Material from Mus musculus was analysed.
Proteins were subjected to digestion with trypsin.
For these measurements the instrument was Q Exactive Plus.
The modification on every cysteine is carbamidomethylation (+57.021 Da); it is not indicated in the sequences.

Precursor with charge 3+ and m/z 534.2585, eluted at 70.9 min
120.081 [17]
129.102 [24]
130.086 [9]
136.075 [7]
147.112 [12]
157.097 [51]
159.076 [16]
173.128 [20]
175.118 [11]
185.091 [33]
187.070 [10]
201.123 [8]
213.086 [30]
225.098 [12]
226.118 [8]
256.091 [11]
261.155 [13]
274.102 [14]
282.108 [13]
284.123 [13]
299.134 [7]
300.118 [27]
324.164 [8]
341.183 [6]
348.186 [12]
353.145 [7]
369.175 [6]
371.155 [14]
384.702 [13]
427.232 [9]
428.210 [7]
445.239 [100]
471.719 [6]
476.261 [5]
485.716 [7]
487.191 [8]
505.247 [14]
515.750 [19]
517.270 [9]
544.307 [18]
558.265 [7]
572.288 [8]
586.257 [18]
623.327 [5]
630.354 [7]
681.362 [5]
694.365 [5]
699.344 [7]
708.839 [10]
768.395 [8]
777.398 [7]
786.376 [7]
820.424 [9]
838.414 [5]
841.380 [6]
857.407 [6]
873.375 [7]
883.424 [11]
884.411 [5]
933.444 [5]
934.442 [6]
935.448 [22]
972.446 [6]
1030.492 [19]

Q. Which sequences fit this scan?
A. {"SPDASIFDSHVPSNK": 0.99}

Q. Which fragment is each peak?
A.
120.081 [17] [F immonium]
129.102 [24] [y1-H2O]
130.086 [9] [y1-NH3]
136.075 [7] [?]
147.112 [12] [y1]
157.097 [51] [a2]
159.076 [16] [internal-AS]
173.128 [20] [internal-SI-CO]
175.118 [11] [?]
185.091 [33] [b2]
187.070 [10] [internal-DA]
201.123 [8] [internal-SI]
213.086 [30] [internal-PD]
225.098 [12] [internal-SH]
226.118 [8] [?]
256.091 [11] [internal-DAS-H2O]
261.155 [13] [y2]
274.102 [14] [internal-DAS]
282.108 [13] [b3-H2O]
284.123 [13] [internal-PDA]
299.134 [7] [internal-PSN]
300.118 [27] [b3]
324.164 [8] [internal-SHV]
341.183 [6] [y6++]
348.186 [12] [y3]
353.145 [7] [b4-H2O]
369.175 [6] [?]
371.155 [14] [b4]
384.702 [13] [y7++]
427.232 [9] [y4-H2O]
428.210 [7] [y4-NH3]
445.239 [100] [y4]
471.719 [6] [?]
476.261 [5] [?]
485.716 [7] [?]
487.191 [8] [internal-FDSH]
505.247 [14] [y14+++]
515.750 [19] [y9++]
517.270 [9] [?]
544.307 [18] [y5]
558.265 [7] [?]
572.288 [8] [y10++]
586.257 [18] [?]
623.327 [5] [?]
630.354 [7] [?]
681.362 [5] [y6]
694.365 [5] [?]
699.344 [7] [?]
708.839 [10] [y13++]
768.395 [8] [y7]
777.398 [7] [?]
786.376 [7] [?]
820.424 [9] [?]
838.414 [5] [?]
841.380 [6] [?]
857.407 [6] [?]
873.375 [7] [?]
883.424 [11] [y8]
884.411 [5] [?]
933.444 [5] [?]
934.442 [6] [?]
935.448 [22] [?]
972.446 [6] [?]
1030.492 [19] [y9]